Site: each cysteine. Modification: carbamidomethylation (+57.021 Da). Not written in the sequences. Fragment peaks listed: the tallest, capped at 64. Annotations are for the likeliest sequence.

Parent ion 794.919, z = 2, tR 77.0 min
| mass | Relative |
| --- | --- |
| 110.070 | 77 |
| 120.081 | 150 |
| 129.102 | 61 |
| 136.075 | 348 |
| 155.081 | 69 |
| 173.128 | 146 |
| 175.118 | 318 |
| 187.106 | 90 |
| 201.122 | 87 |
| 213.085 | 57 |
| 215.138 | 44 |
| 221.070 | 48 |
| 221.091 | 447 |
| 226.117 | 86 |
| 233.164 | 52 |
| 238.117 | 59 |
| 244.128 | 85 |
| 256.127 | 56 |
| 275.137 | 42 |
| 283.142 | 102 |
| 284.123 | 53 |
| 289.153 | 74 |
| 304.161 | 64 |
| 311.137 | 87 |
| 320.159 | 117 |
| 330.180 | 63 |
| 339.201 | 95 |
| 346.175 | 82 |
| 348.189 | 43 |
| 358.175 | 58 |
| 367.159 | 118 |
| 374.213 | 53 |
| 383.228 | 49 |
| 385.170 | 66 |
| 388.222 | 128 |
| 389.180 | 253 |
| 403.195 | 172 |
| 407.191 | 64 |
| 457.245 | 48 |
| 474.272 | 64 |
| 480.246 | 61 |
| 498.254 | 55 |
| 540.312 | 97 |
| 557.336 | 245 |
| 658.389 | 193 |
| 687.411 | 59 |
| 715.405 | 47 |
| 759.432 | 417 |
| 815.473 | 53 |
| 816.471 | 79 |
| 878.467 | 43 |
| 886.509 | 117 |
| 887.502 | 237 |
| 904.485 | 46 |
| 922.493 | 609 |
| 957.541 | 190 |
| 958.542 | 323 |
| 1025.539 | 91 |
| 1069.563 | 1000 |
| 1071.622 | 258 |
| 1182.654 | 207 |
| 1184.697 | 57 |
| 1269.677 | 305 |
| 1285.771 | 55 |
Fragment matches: y1 +R (175.118); y5 (557.336); y6 +T (658.389); y7 +T (759.432); y8 +Y (922.493); y9 +F (1069.563); y10 +I (1182.654); y11 +S (1269.677); b2 +YG (221.091); b3 +V (320.159); b4 +S (407.191); y5-NH3 (540.312); y8-H2O (904.485); b4-H2O (389.180); internal SI-CO (173.128); internal VS (187.106); internal SI (201.122); internal GVS-H2O (226.117); internal GVS (244.128); internal FY-CO (283.142); internal FY (311.137); internal SIF-H2O (330.180); internal SIF (348.189); internal PTAI (383.228); imm. F (120.081); imm. Y (136.075)
First choice: YGVSIFYTTPTAIR
Est. probability: 99%
Modifications: none; Chemical formula: C75H113N17O21; Share of listed intensity explained: 63%; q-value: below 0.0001; From protein: Acetate--CoA ligase (acsA, A0A0K2GF43); Protein positions: 349-362; Protein's organism: Nitrospira moscoviensis; Neutral mass: 1587.823 Da; Order not shown by the fragments: Y1-G2, P10-I13
Probably mixed in: ETATLLAAQTVLGAAR, charge 2, m/z 793.45; its peaks: y4 (374.213); y7 (687.411); y8 (815.473); y9 (886.509); y10 (957.541)

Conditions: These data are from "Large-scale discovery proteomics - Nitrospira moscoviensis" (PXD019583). The analysed material came from Nitrospira moscoviensis. The protease here was trypsin. Acquired on Q Exactive.